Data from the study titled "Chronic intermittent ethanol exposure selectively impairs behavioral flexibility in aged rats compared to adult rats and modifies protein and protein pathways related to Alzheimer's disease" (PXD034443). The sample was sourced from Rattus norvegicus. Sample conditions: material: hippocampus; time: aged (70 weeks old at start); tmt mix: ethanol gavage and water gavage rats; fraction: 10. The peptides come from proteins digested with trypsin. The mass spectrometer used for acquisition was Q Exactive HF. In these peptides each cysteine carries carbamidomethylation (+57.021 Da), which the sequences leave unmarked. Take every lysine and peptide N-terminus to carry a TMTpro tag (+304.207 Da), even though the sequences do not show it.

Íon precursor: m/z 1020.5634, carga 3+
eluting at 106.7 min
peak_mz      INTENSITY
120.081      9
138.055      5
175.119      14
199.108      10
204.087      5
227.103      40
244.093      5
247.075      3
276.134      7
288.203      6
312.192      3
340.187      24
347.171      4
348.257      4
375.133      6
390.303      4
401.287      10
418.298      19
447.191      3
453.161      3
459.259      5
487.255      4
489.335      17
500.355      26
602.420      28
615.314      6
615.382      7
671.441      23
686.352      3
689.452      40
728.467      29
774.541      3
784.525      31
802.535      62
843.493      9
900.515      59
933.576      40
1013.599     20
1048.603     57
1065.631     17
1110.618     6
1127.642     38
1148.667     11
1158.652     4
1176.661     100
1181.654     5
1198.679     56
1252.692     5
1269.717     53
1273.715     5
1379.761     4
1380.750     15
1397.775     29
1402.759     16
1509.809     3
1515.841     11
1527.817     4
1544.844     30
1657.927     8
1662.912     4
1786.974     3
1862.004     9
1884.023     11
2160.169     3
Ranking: {"IALSLMDQPELFQAANLGDLDVLLR": "99%"}
Calculated mass: 3058.6697 Da; Precursor mass error: -0.4 ppm; Share of listed intensity explained: 96%; From protein: PEX5-related protein (Pex5l, Q925N3); Residues the ladder does not order: none
Fragment ions: {"120.081": "imm. F", "175.119": "y1+", "199.108": "internal PE-CO", "227.103": "internal PE", "244.093": "internal DQ", "247.075": "internal MD", "276.134": "internal FQ", "288.203": "y2+", "340.187": "internal PEL", "347.171": "internal FQA", "375.133": "internal MDQ", "390.303": "a1+", "401.287": "y3+", "418.298": "b1+", "447.191": "internal SLMD", "487.255": "internal PELF", "489.335": "b2+", "500.355": "y4+", "602.420": "b3+", "615.314": "internal PELFQ", "615.382": "y5+", "671.441": "b4-H2O+", "686.352": "internal PELFQA", "689.452": "b4+", "728.467": "y6+", "774.541": "a5+", "784.525": "b5-H2O+", "802.535": "b5+", "843.493": "y7+", "900.515": "y8+", "933.576": "b6+", "1013.599": "y9+", "1048.603": "b7+", "1110.618": "y10-NH3+", "1127.642": "y10+", "1148.667": "a8+", "1158.652": "b8-H2O+", "1176.661": "b8+", "1181.654": "y11-NH3+", "1198.679": "y11+", "1252.692": "y12-NH3+", "1269.717": "y12+", "1273.715": "b9+", "1379.761": "y13-H2O+", "1380.750": "y13-NH3+", "1397.775": "y13+", "1402.759": "b10+", "1515.841": "b11+", "1527.817": "y14-NH3+", "1544.844": "y14+", "1657.927": "y15+", "1662.912": "b12+", "1786.974": "y16+", "1862.004": "b14+", "1884.023": "y17+", "2160.169": "b17+"}